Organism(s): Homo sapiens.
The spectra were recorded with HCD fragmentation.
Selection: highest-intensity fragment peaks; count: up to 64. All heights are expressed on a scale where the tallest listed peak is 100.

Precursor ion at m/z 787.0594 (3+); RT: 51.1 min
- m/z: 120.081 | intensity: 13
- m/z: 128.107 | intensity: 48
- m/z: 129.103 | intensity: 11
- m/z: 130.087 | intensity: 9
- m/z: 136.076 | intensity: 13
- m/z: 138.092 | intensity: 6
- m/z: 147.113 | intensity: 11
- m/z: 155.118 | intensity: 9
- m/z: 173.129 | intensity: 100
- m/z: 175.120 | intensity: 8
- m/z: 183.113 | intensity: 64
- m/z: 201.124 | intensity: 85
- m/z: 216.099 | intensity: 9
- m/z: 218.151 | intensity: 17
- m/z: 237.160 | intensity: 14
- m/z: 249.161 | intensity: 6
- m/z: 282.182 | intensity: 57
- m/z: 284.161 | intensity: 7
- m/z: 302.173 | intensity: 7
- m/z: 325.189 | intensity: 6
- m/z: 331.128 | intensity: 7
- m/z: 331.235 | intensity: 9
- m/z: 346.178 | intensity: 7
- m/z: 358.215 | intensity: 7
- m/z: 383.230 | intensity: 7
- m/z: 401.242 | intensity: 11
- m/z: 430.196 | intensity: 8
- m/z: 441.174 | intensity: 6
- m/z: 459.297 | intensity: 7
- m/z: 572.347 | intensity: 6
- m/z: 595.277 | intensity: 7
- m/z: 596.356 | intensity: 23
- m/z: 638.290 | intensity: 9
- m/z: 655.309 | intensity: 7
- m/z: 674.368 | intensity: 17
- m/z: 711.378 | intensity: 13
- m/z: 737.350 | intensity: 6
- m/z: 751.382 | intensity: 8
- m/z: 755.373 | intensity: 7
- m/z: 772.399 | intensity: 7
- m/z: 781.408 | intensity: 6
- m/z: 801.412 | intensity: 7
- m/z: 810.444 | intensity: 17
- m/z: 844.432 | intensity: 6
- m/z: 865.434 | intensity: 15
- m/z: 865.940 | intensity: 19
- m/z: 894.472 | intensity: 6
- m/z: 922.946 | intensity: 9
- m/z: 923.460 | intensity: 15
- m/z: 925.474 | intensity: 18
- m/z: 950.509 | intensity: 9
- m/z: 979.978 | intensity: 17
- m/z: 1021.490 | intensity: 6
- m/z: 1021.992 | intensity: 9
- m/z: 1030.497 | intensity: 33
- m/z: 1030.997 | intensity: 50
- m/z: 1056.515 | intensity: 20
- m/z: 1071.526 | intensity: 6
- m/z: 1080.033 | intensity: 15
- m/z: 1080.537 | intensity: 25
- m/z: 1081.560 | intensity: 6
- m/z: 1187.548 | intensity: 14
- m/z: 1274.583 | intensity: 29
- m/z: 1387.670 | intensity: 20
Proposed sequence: VTVTNDGATILSMMDVDHQIAK (secure)
Mods: none
Molecular formula: C99H167N27O35S2
Calculated monoisotopic mass: 2358.1559 Da
Precursor mass error: +0.2 ppm
Share of listed intensity explained: 75%
Bonds covered: 18 of 21
Protein: T-complex protein 1 subunit epsilon (CCT5, P48643)
Residues: 68-89
Labelled peaks: a2 = 173.129 | b2 = 201.124 | b2-H2O = 183.113 | b3-H2O = 282.182 | y19²⁺ M+1 = 1030.997 | y19²⁺ = 1030.497 | y11 = 1274.583 | y20²⁺ M+1 = 1080.537 | y5 = 596.356 | y12 = 1387.670 | y9 = 1056.515 | y16²⁺ M+1 = 865.940 | y8 = 925.474 | y18²⁺ = 979.978 | y7 = 810.444 | y2 = 218.151 | y20²⁺ = 1080.033 | y16²⁺ = 865.434 | y10 = 1187.548 | y6 = 711.378 | y1-H2O = 129.103 | y1 = 147.113 | b4 = 401.242 | y17²⁺ = 922.946 | y3 = 331.235 | y19-NH3²⁺ = 1021.992 | y1-NH3 = 130.087 | internal TN = 216.099 | internal VTND = 430.196 | internal TVT = 302.173 | b4-H2O = 383.230 | internal TVT-H2O = 284.161 | y14²⁺ = 801.412 | y4 = 459.297 | internal TND = 331.128 | b20²⁺ = 1071.526 | y19-H2O²⁺ = 1021.490